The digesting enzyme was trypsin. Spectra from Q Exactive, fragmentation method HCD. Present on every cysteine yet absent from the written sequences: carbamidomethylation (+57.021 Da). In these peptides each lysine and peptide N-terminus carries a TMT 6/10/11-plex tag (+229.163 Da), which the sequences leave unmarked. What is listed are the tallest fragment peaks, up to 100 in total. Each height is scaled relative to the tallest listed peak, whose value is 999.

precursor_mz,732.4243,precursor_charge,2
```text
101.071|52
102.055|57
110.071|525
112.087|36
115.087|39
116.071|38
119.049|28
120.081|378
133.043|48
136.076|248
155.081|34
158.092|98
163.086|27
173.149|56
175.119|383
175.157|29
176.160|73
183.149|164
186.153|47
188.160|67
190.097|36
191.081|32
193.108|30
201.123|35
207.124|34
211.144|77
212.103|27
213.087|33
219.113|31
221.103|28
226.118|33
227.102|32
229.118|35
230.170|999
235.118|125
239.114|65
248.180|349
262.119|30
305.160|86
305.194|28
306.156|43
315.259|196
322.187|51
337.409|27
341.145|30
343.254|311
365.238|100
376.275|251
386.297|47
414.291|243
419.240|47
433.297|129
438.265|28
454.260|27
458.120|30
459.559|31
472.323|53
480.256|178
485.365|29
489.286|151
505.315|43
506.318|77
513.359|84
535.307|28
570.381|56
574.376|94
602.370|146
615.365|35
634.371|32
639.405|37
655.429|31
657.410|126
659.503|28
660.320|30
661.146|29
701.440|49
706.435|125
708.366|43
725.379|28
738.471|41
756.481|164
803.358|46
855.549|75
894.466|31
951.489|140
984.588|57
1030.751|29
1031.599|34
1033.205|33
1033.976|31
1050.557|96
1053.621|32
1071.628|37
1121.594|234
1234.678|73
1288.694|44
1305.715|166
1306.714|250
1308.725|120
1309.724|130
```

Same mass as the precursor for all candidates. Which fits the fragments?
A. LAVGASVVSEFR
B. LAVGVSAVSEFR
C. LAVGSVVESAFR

C, namely LAVGSVVESAFR. For the b and y ions, the match counts are 10 for A, 12 for B and 17 for C.

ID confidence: 99%
Marked peaks: 230.170: cleaved tag, 175.119: y(1), 120.081: imm F, 343.254: b(1), 414.291: b(2), 1121.594: y(11), 315.259: a(1), 480.256: y(4), 756.481: b(6), 951.489: y(9), 657.410: b(5), 158.092: y(1)-NH3, 1050.557: y(10), 305.160: y(2)-NH3, 513.359: b(3), 855.549: b(7), 984.588: b(8), 102.055: imm E, 570.381: b(4), 322.187: y(2), 386.297: a(2), 708.366: y(6), 738.471: b(6)-H2O, 1071.628: b(9), 639.405: b(5)-H2O, 112.087: imm R-NH3, 1053.621: b(9)-H2O, 894.466: y(8), 485.365: a(3)